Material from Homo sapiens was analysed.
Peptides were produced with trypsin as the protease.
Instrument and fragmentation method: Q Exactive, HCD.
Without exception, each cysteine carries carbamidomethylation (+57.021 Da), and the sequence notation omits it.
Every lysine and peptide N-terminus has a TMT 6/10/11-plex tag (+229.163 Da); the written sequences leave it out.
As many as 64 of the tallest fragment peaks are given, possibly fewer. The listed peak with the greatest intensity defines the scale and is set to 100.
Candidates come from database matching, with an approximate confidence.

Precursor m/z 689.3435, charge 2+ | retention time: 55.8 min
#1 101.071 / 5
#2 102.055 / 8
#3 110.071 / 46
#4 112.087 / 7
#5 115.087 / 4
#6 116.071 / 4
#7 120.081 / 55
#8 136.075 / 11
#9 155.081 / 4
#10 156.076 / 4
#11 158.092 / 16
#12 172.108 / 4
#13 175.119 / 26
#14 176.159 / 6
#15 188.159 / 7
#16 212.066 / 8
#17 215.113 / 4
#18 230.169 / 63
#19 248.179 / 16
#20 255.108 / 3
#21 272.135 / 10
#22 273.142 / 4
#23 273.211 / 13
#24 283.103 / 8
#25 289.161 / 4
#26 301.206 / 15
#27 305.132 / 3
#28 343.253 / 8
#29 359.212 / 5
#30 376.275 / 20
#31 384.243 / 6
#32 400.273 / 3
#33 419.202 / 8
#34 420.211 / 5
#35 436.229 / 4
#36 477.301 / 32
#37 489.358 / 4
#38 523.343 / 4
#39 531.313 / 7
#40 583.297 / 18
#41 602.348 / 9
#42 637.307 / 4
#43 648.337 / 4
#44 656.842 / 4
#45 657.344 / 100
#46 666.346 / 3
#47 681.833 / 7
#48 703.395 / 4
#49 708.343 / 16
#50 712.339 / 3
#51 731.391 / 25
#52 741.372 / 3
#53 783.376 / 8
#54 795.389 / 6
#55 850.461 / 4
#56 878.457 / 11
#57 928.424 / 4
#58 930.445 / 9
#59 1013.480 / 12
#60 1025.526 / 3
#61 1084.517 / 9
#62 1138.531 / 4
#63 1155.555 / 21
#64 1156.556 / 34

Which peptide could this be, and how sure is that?
AM[+15.9949]FAEFFGGR
Confidence: secure, 99%

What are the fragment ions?
102.055 (imm E); 112.087 (imm R-NH3); 120.081 (imm F); 158.092 (y1-NH3); 175.119 (y1); 215.113 (y2-NH3); 230.169 (whole tag); 272.135 (y3-NH3); 273.211 (a1); 289.161 (y3); 301.206 (b1); 384.243 (b2-CH4SO); 419.202 (y4-NH3); 436.229 (y4); 531.313 (b3-CH4SO); 583.297 (y5); 602.348 (b4-CH4SO); 648.337 (b4-H2O); 657.344 (precursor-CH4SO(2+)); 666.346 (b4); 712.339 (y6); 731.391 (b5-CH4SO); 783.376 (y7); 795.389 (b5); 878.457 (b6-CH4SO); 930.445 (y8); 1013.480 (y9-CH4SO); 1025.526 (b7-CH4SO)

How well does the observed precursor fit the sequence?
By calculation the m/z is 689.3448, which means an error of -1.8 ppm.

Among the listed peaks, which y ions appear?
y1, y3, y4, y5, y6, y7 and y8.